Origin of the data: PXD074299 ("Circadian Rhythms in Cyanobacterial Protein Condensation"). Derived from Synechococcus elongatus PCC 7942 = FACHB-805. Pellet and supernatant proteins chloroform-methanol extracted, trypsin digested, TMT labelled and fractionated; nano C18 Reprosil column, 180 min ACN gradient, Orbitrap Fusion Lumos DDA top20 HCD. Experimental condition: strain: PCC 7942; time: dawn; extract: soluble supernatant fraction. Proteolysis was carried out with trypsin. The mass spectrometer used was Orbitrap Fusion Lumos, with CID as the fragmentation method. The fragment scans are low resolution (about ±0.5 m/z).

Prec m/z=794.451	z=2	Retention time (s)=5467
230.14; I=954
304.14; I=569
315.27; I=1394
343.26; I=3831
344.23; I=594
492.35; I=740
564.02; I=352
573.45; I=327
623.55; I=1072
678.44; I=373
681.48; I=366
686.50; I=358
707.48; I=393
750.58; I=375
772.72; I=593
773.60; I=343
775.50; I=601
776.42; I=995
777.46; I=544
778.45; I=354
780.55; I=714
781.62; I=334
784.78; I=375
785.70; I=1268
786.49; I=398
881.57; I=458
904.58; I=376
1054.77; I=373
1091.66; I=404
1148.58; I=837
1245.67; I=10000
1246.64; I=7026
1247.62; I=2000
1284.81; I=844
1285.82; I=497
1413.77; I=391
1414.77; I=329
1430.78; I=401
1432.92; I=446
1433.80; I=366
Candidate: [TMT6plex]-LPGPLSLFTEER (prob. 0.99)
Modifications: a TMT 6/10/11-plex tag on the N-terminus
Chemical formula: C70[13C]4H119N16[15N]O21
Monoisotopic mass: 1586.8871 Da
Backbone bonds with an ion: 8 of 11
From protein: Bicarbonate transport system permease protein CmpB (cmpB, Q55106)
Position in protein: 52-63
Protein's organism: Synechococcus elongatus
Precursor neutral mass: 1586.887 Da
Matched peaks: 304.14 = y2; 315.27 = a1; 343.26 = b1; 623.55 = y11++; 681.48 = y5; 707.48 = b5; 776.42 = y6-H2O or b6-H2O; 785.70 = precursor-H2O++; 881.57 = y7; 1054.77 = b8; 1091.66 = y9; 1148.58 = y10; 1245.67 = y11; 1246.64 = y11 M+1; 1284.81 = b10; 1285.82 = b10 M+1; 1413.77 = b11; 1414.77 = b11 M+1